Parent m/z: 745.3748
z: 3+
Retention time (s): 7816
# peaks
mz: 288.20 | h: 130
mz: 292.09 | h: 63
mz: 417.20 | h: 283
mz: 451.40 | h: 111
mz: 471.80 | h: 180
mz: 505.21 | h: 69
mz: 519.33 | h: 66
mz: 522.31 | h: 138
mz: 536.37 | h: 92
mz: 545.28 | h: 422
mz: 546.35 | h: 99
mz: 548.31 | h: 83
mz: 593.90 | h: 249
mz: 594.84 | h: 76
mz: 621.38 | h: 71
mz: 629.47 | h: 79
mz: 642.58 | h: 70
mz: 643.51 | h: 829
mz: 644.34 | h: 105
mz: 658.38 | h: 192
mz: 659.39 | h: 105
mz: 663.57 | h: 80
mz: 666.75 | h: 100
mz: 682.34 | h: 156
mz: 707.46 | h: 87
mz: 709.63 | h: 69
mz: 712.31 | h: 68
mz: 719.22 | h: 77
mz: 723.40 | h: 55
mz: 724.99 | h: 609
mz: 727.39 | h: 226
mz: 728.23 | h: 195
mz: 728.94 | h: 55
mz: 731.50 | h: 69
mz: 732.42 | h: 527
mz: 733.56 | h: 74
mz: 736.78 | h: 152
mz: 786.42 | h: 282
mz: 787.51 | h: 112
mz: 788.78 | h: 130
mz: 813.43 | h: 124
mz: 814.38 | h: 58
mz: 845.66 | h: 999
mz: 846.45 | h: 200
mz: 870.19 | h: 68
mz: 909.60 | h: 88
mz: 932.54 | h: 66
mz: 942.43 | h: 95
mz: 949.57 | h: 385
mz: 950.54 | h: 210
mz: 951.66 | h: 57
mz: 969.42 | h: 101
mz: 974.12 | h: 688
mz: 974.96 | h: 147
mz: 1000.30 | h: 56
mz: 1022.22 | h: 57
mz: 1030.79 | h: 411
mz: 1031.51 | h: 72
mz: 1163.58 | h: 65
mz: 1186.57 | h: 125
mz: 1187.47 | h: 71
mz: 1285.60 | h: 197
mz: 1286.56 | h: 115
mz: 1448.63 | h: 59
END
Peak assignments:
845.66	b11^2
643.51	b8^2
974.12	b13^2
724.99	b9^2
545.28	y4
1030.79	b14^2
949.57	y7
417.20	y3
786.42	y6
593.90	b7^2
950.54	y7+i
1285.60	b8
658.38	y5
471.80	b5^2
682.34	b3
288.20	y2
788.78	b10^2
1186.57	b7
813.43	b4
1286.56	b8+i
787.51	y6+i
659.39	y5+i
546.35	y4+i
942.43	b5
536.37	b6^2
909.60	b12^2
1031.51	y8-17
1187.47	b7+i
519.33	b2
932.54	y7-17
1163.58	y9
1448.63	b9
814.38	b4+i
Proposed peptides:
  (tmtpro)-DVYMEEDVYQLQELR (0.99)
Modified residues: a TMTpro tag on the N-terminus
Formula: C92[13C]7H153N21[15N]2O33S
Error: +5.7 ppm
Matched intensity: 70%
Bond coverage: 13 of 14
Organism: Homo sapiens
Precursor neutral mass: 2233.103 Da
Order not shown by the fragments: D1-V2

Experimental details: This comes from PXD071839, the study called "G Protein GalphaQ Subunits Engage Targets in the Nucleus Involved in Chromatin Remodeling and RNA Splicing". The biological source of the sample is Homo sapiens. Cleaved with trypsin. Instrument and fragmentation method: Orbitrap Fusion, CID. Expect fragment mass errors of up to 0.5 m/z.